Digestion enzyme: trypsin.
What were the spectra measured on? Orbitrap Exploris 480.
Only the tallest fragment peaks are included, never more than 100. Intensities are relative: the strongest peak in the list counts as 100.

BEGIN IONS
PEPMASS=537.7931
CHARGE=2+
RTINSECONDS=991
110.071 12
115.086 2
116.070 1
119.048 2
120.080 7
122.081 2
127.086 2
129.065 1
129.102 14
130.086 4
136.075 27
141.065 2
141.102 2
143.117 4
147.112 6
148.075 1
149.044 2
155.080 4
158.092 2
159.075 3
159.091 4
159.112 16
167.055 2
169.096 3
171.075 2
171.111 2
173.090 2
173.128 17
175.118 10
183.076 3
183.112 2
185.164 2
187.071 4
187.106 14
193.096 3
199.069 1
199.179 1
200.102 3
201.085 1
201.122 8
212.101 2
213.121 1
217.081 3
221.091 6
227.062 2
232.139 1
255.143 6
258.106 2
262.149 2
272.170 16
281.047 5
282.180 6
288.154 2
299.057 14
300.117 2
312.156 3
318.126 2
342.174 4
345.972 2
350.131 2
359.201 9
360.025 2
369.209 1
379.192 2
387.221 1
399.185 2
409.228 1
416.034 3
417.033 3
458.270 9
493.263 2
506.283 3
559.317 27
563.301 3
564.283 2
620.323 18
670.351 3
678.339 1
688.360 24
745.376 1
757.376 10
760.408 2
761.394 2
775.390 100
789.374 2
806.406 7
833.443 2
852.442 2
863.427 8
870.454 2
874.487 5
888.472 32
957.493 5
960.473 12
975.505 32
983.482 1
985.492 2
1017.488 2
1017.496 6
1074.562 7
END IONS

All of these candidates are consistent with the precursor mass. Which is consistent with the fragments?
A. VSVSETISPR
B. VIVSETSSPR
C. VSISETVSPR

C. Matched ions (b and y): 6 for A, 4 for B and 11 for C.

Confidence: 0.99
Interpreted peaks:
mz,ion
158.09,y1-NH3
159.11,a2
169.10,b2-H2O
173.13,SI-CO internal
175.12,y1
183.11,SI-H2O internal
187.11,b2
199.07,SE-H2O internal
201.12,SI internal
217.08,SE internal
255.14,y2-NH3
272.17,y2
282.18,b3-H2O
288.15,SIS internal
300.12,SET-H2O internal
318.13,SET internal
342.17,y3-NH3
359.20,y3
369.21,b4-H2O
379.19,y7-H2O++
387.22,b4
458.27,y4
559.32,y5
670.35,y6-H2O
688.36,y6
757.38,y7-H2O
775.39,y7
870.45,y8-H2O
888.47,y8
957.49,y9-H2O
975.51,y9